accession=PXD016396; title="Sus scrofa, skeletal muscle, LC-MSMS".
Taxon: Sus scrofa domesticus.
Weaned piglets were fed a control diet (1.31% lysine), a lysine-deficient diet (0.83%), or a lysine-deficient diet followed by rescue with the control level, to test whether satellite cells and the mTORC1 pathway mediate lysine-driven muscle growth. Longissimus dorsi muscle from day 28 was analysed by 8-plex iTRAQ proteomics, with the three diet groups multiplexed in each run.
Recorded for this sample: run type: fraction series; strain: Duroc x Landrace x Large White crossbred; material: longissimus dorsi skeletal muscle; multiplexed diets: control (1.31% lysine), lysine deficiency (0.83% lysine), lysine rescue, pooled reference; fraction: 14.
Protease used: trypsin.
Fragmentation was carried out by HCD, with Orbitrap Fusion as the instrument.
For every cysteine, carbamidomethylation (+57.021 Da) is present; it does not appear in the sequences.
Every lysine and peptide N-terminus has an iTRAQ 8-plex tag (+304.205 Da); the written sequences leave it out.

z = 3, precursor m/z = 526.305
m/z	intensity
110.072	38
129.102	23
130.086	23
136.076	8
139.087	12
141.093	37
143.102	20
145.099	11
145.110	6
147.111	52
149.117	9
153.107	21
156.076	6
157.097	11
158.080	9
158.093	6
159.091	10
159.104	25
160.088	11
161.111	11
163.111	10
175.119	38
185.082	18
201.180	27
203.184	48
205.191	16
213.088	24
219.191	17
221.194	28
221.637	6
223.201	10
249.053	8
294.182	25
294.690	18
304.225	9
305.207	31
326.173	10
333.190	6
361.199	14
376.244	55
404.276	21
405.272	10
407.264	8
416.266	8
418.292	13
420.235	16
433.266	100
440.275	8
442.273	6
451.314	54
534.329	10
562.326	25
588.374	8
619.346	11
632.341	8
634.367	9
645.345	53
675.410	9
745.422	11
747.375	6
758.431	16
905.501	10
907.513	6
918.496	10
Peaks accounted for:
- 451.314: y1+ +K
- 588.374: y2+ +H
- 294.690: y2++
- 376.244: b1+ +A
- 562.326: b2+ +W
- 675.410: b3+ +L
- 918.496: b5+ +QD
- 534.329: a2+
- 110.072: Imm-H
- 159.091: Imm-W
Sequences that fit: {"AWLQDAHK": "99%"}
PTMs: only the fixed ones | Molecular formula: C58[13C]14H113N19[15N]2O18 | Bonds covered: 6 of 7 | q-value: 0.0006